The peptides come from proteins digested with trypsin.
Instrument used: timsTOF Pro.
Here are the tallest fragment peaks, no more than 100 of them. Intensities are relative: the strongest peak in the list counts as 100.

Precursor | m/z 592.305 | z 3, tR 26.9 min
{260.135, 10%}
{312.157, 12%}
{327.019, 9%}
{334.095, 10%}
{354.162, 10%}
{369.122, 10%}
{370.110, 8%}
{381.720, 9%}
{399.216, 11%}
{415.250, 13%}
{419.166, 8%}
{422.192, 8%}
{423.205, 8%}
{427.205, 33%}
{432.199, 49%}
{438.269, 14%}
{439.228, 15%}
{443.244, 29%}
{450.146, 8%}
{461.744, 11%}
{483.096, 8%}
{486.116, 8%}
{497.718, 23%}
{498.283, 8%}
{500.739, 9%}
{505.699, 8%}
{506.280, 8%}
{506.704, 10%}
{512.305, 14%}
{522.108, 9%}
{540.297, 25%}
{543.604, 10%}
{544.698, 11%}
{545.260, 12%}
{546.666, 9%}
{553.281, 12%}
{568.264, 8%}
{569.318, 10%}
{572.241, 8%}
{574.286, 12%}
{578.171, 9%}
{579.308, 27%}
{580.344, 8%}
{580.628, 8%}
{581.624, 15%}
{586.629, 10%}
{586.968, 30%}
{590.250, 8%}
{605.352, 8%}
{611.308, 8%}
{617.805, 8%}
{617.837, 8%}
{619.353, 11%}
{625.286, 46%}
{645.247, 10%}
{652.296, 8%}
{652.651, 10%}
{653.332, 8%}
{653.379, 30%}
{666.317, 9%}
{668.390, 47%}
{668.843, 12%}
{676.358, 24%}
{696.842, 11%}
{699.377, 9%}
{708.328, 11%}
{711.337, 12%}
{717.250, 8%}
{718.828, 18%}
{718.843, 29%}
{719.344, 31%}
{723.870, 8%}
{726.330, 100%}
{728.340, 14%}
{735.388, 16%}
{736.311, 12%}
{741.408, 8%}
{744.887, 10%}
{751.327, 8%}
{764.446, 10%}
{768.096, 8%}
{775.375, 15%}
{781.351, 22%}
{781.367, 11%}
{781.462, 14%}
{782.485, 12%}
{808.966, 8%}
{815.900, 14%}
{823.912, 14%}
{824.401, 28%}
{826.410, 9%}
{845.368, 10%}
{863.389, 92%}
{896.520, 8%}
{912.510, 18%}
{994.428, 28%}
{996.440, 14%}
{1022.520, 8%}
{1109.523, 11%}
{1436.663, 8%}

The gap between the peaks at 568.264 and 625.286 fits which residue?
Between the peaks lies a gap of 57.022, matching glycine (G), for which the residue mass is 57.021.

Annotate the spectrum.
- 439.228: y3
- 568.264: y4
- 625.286: y5
- 726.330: y6
- 863.389: y7
- 432.199: y7²⁺
- 994.428: y8
- 497.718: y8²⁺
- 1436.663: y12
- 718.843: y12²⁺
- 775.375: y13²⁺
- 823.912: y14²⁺
- 668.390: b6
- 912.510: b8
- 668.843: b12²⁺
- 708.328: y6-H2O
- 545.260: y9-H2O²⁺
- 666.317: y11-H2O²⁺
- 764.446: b7-NH3
- 586.629: parent-NH3³⁺
- 443.244: int ISEL
- 540.297: int PISEL
- 653.379: int PISELL
- 719.344: y12²⁺+i

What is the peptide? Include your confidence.
KPISELLMHTGETYR 99%

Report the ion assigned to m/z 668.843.
m/z 668.843 is b12²⁺: the first 12 residues (KPISELLMHTGE), charge 2+.